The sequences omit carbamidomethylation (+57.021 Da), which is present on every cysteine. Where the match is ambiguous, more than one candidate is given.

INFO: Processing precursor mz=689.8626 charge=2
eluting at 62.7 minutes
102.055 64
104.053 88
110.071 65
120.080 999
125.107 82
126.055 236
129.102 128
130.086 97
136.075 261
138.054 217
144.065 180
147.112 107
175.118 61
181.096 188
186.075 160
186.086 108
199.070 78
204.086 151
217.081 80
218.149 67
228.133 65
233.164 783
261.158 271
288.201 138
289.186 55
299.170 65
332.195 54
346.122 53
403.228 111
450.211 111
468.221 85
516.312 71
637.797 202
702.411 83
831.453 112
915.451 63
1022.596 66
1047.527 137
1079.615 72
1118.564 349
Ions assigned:
- y1, 147.112
- y2, 218.149
- y3, 289.186
- y4, 403.228
- y5, 516.312
- y7, 702.411
- y8, 831.453
- y10, 1047.527
- y11, 1118.564
- b2, 261.158
- b3, 332.195
- y1-H2O, 129.102
- y1-NH3, 130.086
- a2, 233.164
- internal-NA, 186.086
- internal-SE-H2O, 199.070
- internal-SE, 217.081
- internal-IN, 228.133
- internal-INA, 299.170
- internal-SEE, 346.122
- imm. E, 102.055
- imm. F, 120.080
Sequence: FIASEESVINAAK - 99%
Elemental formula: C61H99N15O21 | Calculated mass: 1377.7140 Da | Mass error: -2.4 ppm | Cleavages seen: 9 of 12 | Source protein: BMA-PFD-5, isoform a (bma-pfd-5, A0A0J9Y5W0)

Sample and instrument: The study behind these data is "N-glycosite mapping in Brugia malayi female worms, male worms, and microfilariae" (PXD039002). The specimen is from Brugia malayi. Experimental condition: material: microfilariae; time: microfilariae; treatment: PNGase F deglycosylation in 18O water; extract: total tryptic peptides (no enrichment). Digestion enzyme: trypsin. Instrument: Q Exactive (fragmentation by HCD).